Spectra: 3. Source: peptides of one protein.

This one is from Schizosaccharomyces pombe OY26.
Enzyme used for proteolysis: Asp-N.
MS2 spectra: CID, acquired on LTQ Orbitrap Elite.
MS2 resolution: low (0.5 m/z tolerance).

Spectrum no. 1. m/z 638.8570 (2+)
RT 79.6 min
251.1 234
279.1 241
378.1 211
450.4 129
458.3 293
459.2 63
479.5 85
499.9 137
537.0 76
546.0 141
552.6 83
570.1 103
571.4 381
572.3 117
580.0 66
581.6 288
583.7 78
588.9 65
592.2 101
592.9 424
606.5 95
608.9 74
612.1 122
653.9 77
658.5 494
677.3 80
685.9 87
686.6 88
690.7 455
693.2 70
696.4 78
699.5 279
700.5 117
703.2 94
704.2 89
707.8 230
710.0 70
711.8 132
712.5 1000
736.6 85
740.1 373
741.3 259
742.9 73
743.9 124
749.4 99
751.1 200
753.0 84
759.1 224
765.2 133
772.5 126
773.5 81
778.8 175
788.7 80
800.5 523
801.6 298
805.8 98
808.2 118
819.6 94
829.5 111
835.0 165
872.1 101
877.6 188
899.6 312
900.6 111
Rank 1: DYVVTKIPRW [0.99]
Ion assignments: 800.5 is y(6), 571.4 is y(4), 899.6 is y(7), 801.6 is y(6) isotope, 458.3 is y(3), 581.6 is y(9)++, 699.5 is y(5), 279.1 is b(2), 251.1 is a(2), 378.1 is b(3), 499.9 is y(8)++, 700.5 is y(5) isotope, 572.3 is y(4) isotope, 900.6 is y(7) isotope, 819.6 is b(7), 537.0 is b(9)++

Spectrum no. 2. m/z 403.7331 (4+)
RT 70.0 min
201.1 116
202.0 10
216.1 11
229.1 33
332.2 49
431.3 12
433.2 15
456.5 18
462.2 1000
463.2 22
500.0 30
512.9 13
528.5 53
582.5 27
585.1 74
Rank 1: DLSKLGYKLYVANK [0.99]
Ion assignments: 462.2 is y(12)+++, 201.1 is a(2), 585.1 is y(10)++, 528.5 is y(9)++, 332.2 is y(3), 229.1 is b(2), 582.5 is b(10)-H2O++

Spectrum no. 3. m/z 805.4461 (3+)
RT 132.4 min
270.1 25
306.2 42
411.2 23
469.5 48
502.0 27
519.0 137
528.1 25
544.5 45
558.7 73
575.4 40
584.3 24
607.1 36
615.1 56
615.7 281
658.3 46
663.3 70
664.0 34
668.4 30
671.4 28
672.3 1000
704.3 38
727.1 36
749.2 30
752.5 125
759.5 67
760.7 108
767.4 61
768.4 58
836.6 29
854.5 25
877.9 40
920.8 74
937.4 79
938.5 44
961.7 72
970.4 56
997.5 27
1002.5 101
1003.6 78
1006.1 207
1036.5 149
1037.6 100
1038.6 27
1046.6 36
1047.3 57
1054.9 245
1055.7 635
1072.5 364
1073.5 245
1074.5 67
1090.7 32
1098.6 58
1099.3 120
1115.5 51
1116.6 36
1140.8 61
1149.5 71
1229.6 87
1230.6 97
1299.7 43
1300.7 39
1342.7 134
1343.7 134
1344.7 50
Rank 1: DLFAKALNEINIPIAESVAVSTV [0.99]
Ion assignments: 672.3 is b(12)++, 1072.5 is y(11), 615.7 is b(11)++, 1054.9 is b(20)++, 1073.5 is y(11) isotope, 1343.7 is b(12) isotope, 1342.7 is b(12), 1002.5 is b(9), 1229.6 is b(11), 1003.6 is b(9) isotope, 759.5 is b(7), 1115.5 is b(10), 1299.7 is y(13), 306.2 is y(3), 1300.7 is y(13) isotope, 1116.6 is b(10) isotope

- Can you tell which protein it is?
  Carbamoyl phosphate synthase arginine-specific large chain, mitochondrial (arg4, O94313).

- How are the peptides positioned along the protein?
  DLFAKALNEINIPIAESVAVSTV (209-231), DYVVTKIPRW (428-437), DLSKLGYKLYVANK (1038-1051).

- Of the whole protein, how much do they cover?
  The peptides cover 47 of the 1160 residues, i.e. 4%.